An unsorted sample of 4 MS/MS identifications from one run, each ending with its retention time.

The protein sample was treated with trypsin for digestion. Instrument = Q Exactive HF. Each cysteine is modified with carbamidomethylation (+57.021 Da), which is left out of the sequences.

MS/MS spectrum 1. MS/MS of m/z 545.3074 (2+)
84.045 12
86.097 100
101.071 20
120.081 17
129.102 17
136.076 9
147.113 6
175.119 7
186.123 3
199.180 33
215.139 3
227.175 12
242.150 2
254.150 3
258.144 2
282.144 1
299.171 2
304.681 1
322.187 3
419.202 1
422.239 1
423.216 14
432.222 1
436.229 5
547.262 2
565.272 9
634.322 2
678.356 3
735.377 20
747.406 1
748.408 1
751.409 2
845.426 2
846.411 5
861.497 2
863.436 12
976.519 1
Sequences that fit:
- LLQGIENFR (very strong, 99%)
Assigned peaks:
ion	m/z
y1	175.119
y2	322.187
y3	436.229
y4	565.272
y5	678.356
y6	735.377
y7	863.436
y7++	432.222
y8	976.519
b2	227.175
y3-NH3	419.202
y4-H2O	547.262
y7-H2O	845.426
y7-NH3	846.411
y7-H2O++	423.216
a2	199.180
int(LQ)	242.150
int(LQG)	299.171
immonium E-H2O	84.045
immonium L/I	86.097
immonium Q	101.071
immonium F	120.081
RT (min): 41.6

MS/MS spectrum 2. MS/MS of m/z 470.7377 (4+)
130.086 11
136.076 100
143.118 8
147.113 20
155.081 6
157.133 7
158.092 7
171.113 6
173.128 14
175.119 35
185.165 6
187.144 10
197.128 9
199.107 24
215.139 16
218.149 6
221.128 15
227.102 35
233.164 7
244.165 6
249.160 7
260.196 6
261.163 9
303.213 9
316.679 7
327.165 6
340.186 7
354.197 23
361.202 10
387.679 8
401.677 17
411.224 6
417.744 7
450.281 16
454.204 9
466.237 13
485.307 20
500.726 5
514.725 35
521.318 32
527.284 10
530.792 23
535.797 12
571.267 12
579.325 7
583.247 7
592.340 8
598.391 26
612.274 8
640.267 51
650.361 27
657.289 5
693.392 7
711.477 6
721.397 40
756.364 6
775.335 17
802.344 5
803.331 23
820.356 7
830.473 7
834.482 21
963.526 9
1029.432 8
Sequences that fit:
- QADREGYPEIAEAFKR (very strong, 99%)
Assigned peaks:
ion	m/z
y1	175.119
y2	303.213
y3	450.281
y4	521.318
y4++	261.163
y5	650.361
y6	721.397
y6++	361.202
y7	834.482
y7++	417.744
y8	963.526
y9++	530.792
y9+++	354.197
b6	657.289
b7	820.356
y1-NH3	158.092
y5-H2O++	316.679
b4-NH3	454.204
b5-NH3	583.247
b6-NH3	640.267
b7-H2O	802.344
b7-NH3	803.331
b7-H2O++	401.677
b9-NH3	1029.432
b9-H2O++	514.725
b10-H2O++	571.267
prec-H2O++++	466.237
int(PE-CO)	199.107
int(PE)	227.102
int(PEI)	340.186
int(PEIA)	411.224
immonium Y	136.076
RT (min): 31.7

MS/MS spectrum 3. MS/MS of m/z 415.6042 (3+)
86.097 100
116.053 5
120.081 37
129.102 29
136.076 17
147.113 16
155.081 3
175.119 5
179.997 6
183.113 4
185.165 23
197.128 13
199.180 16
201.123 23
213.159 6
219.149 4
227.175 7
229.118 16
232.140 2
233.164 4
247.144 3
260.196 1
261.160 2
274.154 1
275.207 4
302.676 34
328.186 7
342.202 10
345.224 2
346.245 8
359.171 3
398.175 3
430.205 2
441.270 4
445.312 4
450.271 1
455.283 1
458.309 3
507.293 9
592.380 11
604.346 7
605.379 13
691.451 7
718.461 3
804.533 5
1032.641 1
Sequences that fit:
- VIDLLVFVAKK (very strong, 99%)
Assigned peaks:
ion	m/z
y1	147.113
y2	275.207
y3	346.245
y4	445.312
y5	592.380
y6	691.451
y7	804.533
y9	1032.641
b2	213.159
b3	328.186
b4	441.270
y1-H2O	129.102
a2	185.165
int(LL-CO)	199.180
int(ID-CO)	201.123
int(VF-CO)	219.149
int(LL)	227.175
int(ID)	229.118
int(VF)	247.144
int(IDL)	342.202
int(IDLL)	455.283
immonium L/I	86.097
immonium F	120.081
RT (min): 60.4

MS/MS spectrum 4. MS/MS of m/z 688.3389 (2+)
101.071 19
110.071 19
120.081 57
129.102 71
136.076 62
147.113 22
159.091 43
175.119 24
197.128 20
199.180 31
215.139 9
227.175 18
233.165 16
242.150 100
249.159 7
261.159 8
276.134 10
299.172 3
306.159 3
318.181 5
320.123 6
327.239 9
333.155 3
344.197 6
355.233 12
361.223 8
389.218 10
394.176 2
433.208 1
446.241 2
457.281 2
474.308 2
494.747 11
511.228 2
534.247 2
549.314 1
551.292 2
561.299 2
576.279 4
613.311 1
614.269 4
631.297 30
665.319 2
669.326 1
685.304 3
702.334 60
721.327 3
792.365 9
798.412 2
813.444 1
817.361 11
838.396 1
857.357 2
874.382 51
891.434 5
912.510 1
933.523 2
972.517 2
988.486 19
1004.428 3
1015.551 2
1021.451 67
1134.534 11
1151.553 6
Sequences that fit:
- GAIIFGDAPNNMR (strong, 90%)
Assigned peaks:
ion	m/z
y1	175.119
y2	306.159
y4	534.247
y5	631.297
y6	702.334
y7	817.361
y8	874.382
y9	1021.451
y9++	511.228
y10	1134.534
b3	242.150
b4	355.233
y5-NH3	614.269
y6-NH3	685.304
y8-NH3	857.357
y9-NH3	1004.428
a2	101.071
a4	327.239
int(II-CO)	199.180
int(II)	227.175
int(IF-CO)	233.165
int(IF)	261.159
int(IFG)	318.181
int(FGD)	320.123
int(IFGD)	433.208
immonium F	120.081
RT (min): 41.9